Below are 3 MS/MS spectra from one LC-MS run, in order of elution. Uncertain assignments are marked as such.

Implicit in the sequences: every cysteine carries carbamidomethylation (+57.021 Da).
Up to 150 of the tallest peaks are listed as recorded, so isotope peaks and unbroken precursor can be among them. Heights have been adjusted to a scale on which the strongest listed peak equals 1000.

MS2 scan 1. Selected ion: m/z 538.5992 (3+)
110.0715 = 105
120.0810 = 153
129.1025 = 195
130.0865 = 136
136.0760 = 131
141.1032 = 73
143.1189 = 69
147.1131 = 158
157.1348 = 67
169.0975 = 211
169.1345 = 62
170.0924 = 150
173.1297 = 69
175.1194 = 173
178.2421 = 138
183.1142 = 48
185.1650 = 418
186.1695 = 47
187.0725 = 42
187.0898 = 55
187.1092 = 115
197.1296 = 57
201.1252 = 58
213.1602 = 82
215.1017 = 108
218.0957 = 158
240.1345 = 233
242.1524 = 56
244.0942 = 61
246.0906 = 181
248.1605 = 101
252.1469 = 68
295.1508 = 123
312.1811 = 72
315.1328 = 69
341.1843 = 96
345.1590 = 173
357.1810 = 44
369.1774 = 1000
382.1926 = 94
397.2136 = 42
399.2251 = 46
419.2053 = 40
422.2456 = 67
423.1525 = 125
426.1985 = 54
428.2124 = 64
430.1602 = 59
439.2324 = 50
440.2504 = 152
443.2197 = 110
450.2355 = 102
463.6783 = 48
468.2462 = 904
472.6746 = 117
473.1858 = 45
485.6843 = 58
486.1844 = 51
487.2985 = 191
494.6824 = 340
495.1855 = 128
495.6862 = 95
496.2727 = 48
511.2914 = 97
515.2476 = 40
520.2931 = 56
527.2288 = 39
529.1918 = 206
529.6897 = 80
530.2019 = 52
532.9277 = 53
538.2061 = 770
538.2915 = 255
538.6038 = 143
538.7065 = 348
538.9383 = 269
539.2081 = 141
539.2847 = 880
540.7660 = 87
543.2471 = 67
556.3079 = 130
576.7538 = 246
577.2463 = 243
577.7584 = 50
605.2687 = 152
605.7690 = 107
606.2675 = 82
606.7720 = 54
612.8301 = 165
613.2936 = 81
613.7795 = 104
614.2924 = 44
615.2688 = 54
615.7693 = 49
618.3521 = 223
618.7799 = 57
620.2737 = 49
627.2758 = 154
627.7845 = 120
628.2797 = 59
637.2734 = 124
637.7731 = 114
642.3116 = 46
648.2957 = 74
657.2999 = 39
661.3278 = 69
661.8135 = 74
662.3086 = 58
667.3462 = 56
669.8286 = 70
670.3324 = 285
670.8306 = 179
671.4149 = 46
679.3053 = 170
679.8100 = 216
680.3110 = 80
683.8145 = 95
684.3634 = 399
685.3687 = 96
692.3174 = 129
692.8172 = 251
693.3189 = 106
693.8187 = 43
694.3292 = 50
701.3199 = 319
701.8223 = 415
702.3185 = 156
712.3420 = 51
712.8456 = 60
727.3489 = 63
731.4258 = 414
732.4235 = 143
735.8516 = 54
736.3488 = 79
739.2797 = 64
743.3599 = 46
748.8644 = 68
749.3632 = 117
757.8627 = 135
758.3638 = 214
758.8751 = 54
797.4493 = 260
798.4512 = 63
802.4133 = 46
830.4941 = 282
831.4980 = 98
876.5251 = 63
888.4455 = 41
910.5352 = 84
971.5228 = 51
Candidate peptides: {"VISLWNNATDTLTK + a calcium ion in place of two protons (+37.947 Da) (site open)": "weak, 40%"}
Measured neutral mass: 1612.776 Da
Explained peaks: {"147.1131": "y1", "248.1605": "y2", "615.2688": "y5", "701.3199": "y12(2+)", "757.8627": "y13(2+)", "213.1602": "b2", "129.1025": "y1-H2O", "130.0865": "y1-NH3", "692.3174": "y12-H2O(2+)", "748.8644": "y13-H2O(2+)", "185.1650": "a2", "532.9277": "p-NH3(3+)", "538.6038": "p(3+)", "186.1695": "a2 13C", "538.9383": "p(3+) 13C", "701.8223": "y12(2+) 13C", "702.3185": "y12(2+) 13C2", "749.3632": "y13-H2O(2+) 13C", "758.3638": "y13(2+) 13C"}

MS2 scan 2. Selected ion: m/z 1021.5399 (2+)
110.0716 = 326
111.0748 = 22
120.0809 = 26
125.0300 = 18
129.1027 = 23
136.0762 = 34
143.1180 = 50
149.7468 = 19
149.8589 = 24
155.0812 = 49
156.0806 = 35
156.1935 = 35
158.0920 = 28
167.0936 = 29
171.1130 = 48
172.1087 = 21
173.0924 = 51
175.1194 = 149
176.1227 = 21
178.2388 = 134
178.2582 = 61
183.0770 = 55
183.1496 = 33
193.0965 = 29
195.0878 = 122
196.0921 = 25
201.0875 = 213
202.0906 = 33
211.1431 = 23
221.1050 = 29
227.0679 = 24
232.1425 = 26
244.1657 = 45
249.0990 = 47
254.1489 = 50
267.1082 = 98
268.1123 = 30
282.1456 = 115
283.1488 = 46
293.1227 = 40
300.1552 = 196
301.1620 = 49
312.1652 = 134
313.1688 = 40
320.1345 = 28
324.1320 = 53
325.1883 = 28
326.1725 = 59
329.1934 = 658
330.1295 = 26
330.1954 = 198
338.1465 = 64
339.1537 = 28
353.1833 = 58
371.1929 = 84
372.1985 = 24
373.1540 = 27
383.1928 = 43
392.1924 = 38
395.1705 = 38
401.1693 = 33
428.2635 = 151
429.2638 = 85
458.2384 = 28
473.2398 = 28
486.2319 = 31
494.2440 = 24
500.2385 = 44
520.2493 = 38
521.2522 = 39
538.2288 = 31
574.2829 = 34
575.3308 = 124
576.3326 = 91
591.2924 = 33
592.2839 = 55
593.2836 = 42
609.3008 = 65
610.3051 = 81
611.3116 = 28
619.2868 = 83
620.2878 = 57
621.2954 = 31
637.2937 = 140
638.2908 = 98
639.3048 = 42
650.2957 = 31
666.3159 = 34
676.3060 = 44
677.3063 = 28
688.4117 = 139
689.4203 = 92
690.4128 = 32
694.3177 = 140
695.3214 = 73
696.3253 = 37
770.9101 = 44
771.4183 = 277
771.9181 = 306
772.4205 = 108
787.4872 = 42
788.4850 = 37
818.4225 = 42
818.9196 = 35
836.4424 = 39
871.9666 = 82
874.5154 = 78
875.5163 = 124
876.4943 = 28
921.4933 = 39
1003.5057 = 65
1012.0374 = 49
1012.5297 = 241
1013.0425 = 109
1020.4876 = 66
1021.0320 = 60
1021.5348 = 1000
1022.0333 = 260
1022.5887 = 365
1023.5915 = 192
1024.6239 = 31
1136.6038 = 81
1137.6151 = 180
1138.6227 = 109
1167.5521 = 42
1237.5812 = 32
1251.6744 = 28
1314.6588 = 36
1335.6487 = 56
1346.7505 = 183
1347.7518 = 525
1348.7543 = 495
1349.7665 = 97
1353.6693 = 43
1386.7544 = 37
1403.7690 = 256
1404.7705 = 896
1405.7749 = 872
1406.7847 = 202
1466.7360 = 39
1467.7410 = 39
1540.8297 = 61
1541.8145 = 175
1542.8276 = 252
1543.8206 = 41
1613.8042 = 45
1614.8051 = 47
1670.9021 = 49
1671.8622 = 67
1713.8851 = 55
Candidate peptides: {"EAVAEHGPIDFSVIFVPGR picked at isotope +2": "very strong, 99%"}
Monoisotopic mass: 2039.0476 Da
Cleavages seen: 15 of 18
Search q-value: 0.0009
Measured neutral mass: 2041.065 Da (M+2 peak)
Residues the ladder does not order: E1-A2, P8-I9, D10-F11
Explained peaks: {"175.1194": "y1", "232.1425": "y2", "329.1934": "y3", "428.2635": "y4", "575.3308": "y5", "688.4117": "y6", "787.4872": "y7", "874.5154": "y8", "1136.6038": "y10", "1346.7505": "y12", "1403.7690": "y13", "1540.8297": "y14", "770.9101": "y14(2+)", "201.0875": "b2", "300.1552": "b3", "371.1929": "b4", "500.2385": "b5", "637.2937": "b6", "694.3177": "b7", "158.0920": "y1-NH3", "312.1652": "y3-NH3", "1386.7544": "y13-NH3", "183.0770": "b2-H2O", "282.1456": "b3-H2O", "353.1833": "b4-H2O", "619.2868": "b6-H2O", "676.3060": "b7-H2O", "173.0924": "a2", "609.3008": "a6", "254.1489": "internal VPG", "320.1345": "internal AEH-H2O", "324.1320": "internal EHG", "326.1725": "internal PID", "338.1465": "internal AEH", "383.1928": "internal GPID", "395.1705": "internal AEHG", "473.2398": "internal PIDF", "110.0716": "Imm-H", "120.0809": "Imm-F", "111.0748": "Imm-H 13C", "176.1227": "y1 13C", "202.0906": "b2 13C", "283.1488": "b3-H2O 13C", "313.1688": "y3-NH3 13C", "330.1954": "y3 13C", "372.1985": "b4 13C", "429.2638": "y4 13C", "576.3326": "y5 13C", "610.3051": "a6 13C", "611.3116": "a6 13C2", "620.2878": "b6-H2O 13C", "621.2954": "b6-H2O 13C2", "677.3063": "b7-H2O 13C", "689.4203": "y6 13C", "695.3214": "b7 13C", "696.3253": "b7 13C2", "771.4183": "y14(2+) 13C", "771.9181": "y14(2+) 13C2", "772.4205": "y14(2+) 13C3", "788.4850": "y7 13C", "875.5163": "y8 13C", "1137.6151": "y10 13C", "1138.6227": "y10 13C2", "1347.7518": "y12 13C", "1348.7543": "y12 13C2", "1349.7665": "y12 13C3", "1404.7705": "y13 13C", "1405.7749": "y13 13C2", "1406.7847": "y13 13C3"}

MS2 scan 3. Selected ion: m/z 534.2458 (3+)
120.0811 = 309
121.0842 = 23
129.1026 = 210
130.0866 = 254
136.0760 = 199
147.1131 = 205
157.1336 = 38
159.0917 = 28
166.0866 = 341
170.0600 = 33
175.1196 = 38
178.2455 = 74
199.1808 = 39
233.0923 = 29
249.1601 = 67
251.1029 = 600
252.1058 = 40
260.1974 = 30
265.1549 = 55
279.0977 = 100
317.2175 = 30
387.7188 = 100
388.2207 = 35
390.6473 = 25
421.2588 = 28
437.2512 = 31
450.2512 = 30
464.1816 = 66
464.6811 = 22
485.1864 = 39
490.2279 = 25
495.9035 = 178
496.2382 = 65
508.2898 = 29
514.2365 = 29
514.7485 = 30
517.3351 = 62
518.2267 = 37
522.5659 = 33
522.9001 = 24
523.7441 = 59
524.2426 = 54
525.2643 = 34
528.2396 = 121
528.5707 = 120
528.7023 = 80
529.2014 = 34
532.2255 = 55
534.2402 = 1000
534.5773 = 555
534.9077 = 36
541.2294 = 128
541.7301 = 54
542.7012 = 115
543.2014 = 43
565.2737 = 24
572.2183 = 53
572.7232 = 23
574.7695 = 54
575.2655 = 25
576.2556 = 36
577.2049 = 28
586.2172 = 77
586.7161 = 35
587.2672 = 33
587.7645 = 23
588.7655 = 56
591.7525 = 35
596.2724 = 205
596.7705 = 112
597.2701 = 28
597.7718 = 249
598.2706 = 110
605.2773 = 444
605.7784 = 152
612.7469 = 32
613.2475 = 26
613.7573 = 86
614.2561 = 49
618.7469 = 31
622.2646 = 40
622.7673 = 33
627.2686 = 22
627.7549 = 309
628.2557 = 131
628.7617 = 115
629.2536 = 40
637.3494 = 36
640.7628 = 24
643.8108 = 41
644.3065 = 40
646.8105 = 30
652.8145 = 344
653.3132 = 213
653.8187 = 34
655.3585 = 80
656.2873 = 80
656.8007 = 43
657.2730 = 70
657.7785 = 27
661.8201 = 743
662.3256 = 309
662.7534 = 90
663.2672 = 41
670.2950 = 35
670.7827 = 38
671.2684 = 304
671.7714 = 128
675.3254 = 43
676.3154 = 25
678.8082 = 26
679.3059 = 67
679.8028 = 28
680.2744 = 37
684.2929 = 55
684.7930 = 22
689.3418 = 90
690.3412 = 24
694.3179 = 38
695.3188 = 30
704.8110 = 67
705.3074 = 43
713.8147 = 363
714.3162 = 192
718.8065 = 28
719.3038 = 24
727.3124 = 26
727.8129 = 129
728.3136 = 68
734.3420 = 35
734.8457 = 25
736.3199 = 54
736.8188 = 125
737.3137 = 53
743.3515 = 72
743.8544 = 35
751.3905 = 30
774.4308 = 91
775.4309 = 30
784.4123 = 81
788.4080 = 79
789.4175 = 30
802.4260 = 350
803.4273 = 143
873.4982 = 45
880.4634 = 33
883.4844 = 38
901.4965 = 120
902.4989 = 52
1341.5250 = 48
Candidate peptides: {"DYLYSQFESLGLK with a calcium ion in place of two protons (+37.947 Da); the site is not settled": "strong, 90%"}
Measured neutral mass: 1599.716 Da
Explained peaks: {"147.1131": "y1", "260.1974": "y2", "317.2175": "y3", "517.3351": "y5", "523.7441": "y9(2+)", "605.2773": "y10(2+)", "661.8201": "y11(2+)", "743.3515": "y12(2+)", "495.9035": "y12(3+)", "279.0977": "b2", "1341.5250": "b11", "129.1026": "y1-H2O", "130.0866": "y1-NH3", "596.2724": "y10-H2O(2+)", "652.8145": "y11-H2O(2+)", "734.3420": "y12-H2O(2+)", "251.1029": "a2", "528.2396": "p-H2O(3+)", "120.0811": "Imm-F", "136.0760": "Imm-Y", "121.0842": "Imm-F 13C", "252.1058": "a2 13C", "496.2382": "y12(3+) 13C", "524.2426": "y9(2+) 13C", "528.5707": "p-H2O(3+) 13C", "596.7705": "y10-H2O(2+) 13C", "597.2701": "y10-H2O(2+) 13C2", "605.7784": "y10(2+) 13C", "653.3132": "y11-H2O(2+) 13C", "653.8187": "y11-H2O(2+) 13C2", "662.3256": "y11(2+) 13C", "734.8457": "y12-H2O(2+) 13C", "743.8544": "y12(2+) 13C"}

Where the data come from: Sample source (organism): Moorella thermoacetica ATCC 39073. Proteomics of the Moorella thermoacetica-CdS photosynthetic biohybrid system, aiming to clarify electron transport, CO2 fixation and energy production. Proteins extracted with 1% SDS and 8 M urea, sonicated, trypsin digested, C18 spin column cleanup; EASY-nano-LC 1200 coupled to Orbitrap Fusion Lumos, DDA, label-free. The sample: strain: ATCC 39073. The digestion used trypsin. Measured on Orbitrap Fusion Lumos (HCD).